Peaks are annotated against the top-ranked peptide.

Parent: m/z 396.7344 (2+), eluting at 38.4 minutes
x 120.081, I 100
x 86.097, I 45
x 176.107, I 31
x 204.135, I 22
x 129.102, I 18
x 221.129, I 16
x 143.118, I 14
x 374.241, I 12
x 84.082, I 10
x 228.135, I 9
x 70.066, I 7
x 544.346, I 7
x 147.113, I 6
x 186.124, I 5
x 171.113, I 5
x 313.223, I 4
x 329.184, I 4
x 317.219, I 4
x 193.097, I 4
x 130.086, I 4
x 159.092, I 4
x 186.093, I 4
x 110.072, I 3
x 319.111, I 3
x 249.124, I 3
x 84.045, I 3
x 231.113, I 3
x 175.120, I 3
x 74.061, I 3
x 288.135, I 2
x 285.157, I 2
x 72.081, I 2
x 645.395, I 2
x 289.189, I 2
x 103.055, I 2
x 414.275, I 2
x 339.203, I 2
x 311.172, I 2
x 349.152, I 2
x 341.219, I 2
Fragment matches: 147.113 [y1] | 204.135 [y2] | 317.219 [y3] | 374.241 [y4] | 544.346 [y6] | 645.395 [y7] | 249.124 [b2] | 129.102 [y1-H2O] | 130.086 [y1-NH3] | 186.124 [y2-H2O] | 231.113 [b2-H2O] | 288.135 [b3-H2O] | 221.129 [a2] | 143.118 [int GI-CO] | 171.113 [int GI] | 228.135 [int GIG] | 329.184 [int TGIG] | 341.219 [int GIGI] | 74.061 [immonium T] | 84.082 [immonium K-NH3] | 86.097 [immonium L/I] | 120.081 [immonium F]
What it could be:
1) FTGIGIGK: 99%
PTMs: none | Calculated monoisotopic mass: 791.4541 Da | Precursor neutral mass: 791.454 Da

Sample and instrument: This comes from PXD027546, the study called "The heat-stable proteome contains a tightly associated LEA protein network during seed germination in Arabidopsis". Source species: Arabidopsis thaliana. Experimental condition: strain: Col-0; genotype: wild type; extract: heat-stable protein fraction. The protease used was trypsin. The spectra come from Q Exactive HF, and fragmentation was by HCD.